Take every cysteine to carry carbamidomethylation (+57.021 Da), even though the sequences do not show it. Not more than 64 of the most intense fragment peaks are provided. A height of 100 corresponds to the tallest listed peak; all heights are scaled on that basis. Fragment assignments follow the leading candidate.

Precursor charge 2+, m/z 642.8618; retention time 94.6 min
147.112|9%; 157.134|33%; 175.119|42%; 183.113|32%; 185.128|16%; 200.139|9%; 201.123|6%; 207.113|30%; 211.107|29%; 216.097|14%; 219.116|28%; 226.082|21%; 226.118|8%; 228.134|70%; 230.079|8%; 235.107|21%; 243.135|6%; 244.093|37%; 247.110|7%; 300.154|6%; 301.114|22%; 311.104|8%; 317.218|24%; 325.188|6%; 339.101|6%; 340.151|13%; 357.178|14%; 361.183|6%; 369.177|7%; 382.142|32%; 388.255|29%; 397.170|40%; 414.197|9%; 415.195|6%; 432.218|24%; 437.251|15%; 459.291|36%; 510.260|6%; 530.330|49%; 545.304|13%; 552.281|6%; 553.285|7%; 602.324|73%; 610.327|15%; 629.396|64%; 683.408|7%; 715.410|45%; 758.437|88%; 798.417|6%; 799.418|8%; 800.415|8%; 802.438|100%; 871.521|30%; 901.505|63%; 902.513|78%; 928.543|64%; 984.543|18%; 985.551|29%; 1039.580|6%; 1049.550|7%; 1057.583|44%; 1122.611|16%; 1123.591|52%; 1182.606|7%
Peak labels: 147.112 y(1), 317.218 y(3), 388.255 y(4), 459.291 y(5), 530.330 y(6), 629.396 y(7), 758.437 y(8), 871.521 y(9), 928.543 y(10), 1057.583 y(11), 228.134 b(2), 357.178 b(3), 414.197 b(4), 1039.580 y(11)-H2O, 211.107 b(2)-NH3, 340.151 b(3)-NH3, 397.170 b(4)-NH3, 510.260 b(5)-NH3, 200.139 a(2), 300.154 int. EGL, 301.114 int. NEG
Ranking:
1) LNEGLEVAAAGLK (prob. 0.99)
Molecular formula: C56H97N15O19
Error: +0.4 ppm
Backbone bonds with an ion: 10 of 12
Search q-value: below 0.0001
Protein match: Uncharacterized protein (B9G79_17195, A0A1Z3NCH7)
Protein positions: 400-412
Organism: Bdellovibrio bacteriovorus
Precursor neutral mass: 1283.709 Da
Apparently also in the isolation window: AYM[+15.9949]VSLGIAADR/2 at m/z 641.83, with 175.119 y(1), 235.107 b(2), 361.183 y(3), 382.142 b(3), 432.218 y(4), 545.304 y(5), 602.324 y(6), 715.410 y(7), 802.438 y(8), 901.505 y(9)

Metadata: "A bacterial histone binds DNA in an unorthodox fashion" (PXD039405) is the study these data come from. Sample details: organism: Bdellovibrio bacteriovorus; material: cells; extract: whole cell extract; method: Q Exactive, HCD, 120 min gradient. Cleavage enzyme: trypsin. Fragmentation was done with HCD.